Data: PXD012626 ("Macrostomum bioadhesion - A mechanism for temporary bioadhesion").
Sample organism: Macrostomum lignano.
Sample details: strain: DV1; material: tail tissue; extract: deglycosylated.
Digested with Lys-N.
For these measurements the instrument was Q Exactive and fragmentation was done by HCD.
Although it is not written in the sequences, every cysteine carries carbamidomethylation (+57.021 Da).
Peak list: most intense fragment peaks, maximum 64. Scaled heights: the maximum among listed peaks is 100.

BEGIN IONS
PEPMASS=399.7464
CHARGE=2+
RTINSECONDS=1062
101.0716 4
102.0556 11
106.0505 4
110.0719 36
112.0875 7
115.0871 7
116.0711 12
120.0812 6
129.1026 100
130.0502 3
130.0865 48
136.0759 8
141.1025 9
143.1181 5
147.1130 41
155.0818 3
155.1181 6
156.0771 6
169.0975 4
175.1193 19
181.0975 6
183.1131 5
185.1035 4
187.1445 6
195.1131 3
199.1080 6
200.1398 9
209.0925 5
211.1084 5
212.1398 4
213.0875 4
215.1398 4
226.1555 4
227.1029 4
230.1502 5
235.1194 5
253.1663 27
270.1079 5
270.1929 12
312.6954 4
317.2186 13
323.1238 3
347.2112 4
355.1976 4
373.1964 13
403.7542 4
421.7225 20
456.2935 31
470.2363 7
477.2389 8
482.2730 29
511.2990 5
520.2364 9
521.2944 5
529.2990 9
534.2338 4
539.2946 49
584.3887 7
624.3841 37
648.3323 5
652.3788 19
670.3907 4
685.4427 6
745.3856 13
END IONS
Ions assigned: [(112.0875, "imm(R-NH3)"), (129.1026, "y1-H2O"), (130.0865, "y1-NH3"), (147.1130, "y1"), (253.1663, "b2-NH3"), (270.1079, "internal PDG"), (270.1929, "b2"), (317.2186, "y3"), (482.2730, "b4"), (511.2990, "a5"), (529.2990, "y5"), (539.2946, "b5"), (624.3841, "a6"), (652.3788, "b6")]
Peptide candidates: {"IRPDGLK": "strong"}
Modifications: none
Calculated mass: 797.4759 Da
Intensity explained: 52%
Observed mass: 797.478 Da